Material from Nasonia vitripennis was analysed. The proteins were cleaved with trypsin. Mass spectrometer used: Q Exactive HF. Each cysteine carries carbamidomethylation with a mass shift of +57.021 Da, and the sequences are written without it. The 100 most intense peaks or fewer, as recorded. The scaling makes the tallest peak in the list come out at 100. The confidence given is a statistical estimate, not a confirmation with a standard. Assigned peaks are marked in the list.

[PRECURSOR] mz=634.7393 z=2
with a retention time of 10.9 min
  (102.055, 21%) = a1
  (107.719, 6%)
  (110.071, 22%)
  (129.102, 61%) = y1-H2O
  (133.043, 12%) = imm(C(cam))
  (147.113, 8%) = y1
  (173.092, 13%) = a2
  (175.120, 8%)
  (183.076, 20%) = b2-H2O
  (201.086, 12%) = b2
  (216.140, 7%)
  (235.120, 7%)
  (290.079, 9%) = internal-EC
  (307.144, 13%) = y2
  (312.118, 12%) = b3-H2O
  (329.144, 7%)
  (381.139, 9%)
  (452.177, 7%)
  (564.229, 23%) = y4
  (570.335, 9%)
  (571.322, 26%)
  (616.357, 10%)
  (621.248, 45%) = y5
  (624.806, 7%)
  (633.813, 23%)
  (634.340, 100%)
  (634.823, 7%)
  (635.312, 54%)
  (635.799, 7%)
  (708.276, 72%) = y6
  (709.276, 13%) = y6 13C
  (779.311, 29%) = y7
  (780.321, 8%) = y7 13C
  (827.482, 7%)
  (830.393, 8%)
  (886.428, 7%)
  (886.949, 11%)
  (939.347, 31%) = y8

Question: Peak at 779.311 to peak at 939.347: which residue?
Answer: Difference 160.036, in line with cysteine (C) with carbamidomethylation (residue mass 160.031).

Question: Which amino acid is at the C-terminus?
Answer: K, lysine.

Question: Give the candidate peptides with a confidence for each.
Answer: EAECASGPCCK (confident)